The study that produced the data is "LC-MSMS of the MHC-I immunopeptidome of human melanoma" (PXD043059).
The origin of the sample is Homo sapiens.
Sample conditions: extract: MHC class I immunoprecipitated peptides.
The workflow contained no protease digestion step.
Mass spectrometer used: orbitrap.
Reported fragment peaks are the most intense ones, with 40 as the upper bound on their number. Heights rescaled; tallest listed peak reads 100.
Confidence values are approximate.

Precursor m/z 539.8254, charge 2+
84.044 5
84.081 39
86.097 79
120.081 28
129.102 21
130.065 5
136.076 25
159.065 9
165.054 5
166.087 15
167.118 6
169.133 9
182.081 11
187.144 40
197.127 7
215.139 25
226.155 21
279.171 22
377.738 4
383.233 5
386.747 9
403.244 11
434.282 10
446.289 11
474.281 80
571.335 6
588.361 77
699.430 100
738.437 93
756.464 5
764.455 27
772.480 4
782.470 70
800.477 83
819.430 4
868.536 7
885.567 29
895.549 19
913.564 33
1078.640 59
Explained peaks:
m/z 84.081: Imm-K-NH3
m/z 86.097: Imm-L/I
m/z 120.081: Imm-F
m/z 166.087: y1
m/z 187.144: int(TL-CO)
m/z 197.127: int(TL-H2O)
m/z 215.139: int(TL)
m/z 226.155: int(PK)
m/z 279.171: y2
m/z 403.244: b3
m/z 446.289: a4
m/z 474.281: b4
m/z 571.335: b5
m/z 699.430: b6
m/z 772.480: a7
m/z 782.470: b7-H2O
m/z 800.477: b7
m/z 885.567: a8
m/z 895.549: b8-H2O
m/z 913.564: b8
m/z 1078.640: parent
Possible peptides:
  RFVAPKTLF	almost certain
Modifications: none
Chemical formula: C53H83N13O11
Precursor error: +2.5 ppm
Bonds covered: 6 of 8
Species: Homo sapiens